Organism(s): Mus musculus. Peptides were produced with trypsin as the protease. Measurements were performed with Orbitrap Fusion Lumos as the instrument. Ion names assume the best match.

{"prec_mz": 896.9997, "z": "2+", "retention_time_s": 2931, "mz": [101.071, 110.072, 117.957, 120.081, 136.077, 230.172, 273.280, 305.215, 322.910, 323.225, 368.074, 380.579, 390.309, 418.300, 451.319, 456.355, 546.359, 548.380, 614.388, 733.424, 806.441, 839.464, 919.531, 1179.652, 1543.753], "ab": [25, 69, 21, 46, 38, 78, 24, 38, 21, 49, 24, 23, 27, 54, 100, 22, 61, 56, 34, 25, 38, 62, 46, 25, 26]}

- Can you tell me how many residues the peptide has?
  It has 9 residues.

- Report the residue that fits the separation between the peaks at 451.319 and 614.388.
  Peak-to-peak difference 163.069; matches tyrosine (Y), residue mass 163.063.

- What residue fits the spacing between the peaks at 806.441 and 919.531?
  The gap comes to 113.090. The residue that fits is leucine or isoleucine (L/I), residue mass 113.084.

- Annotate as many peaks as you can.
  - 451.319: y1
- 614.388: y2
- 418.300: b1
- 546.359: b2
- 806.441: b4
- 919.531: b5
- 390.309: a1
- 101.071: imm Q
- 136.077: imm Y
- 305.215: tag ion

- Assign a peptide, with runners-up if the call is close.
  1) [TMTpro]-LQMELMEYK[TMTpro], confident

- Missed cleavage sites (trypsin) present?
  Missed sites: 0.

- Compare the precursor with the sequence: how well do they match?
  Computed m/z 896.9953, giving +4.9 ppm error.

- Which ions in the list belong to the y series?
  y1 and y2.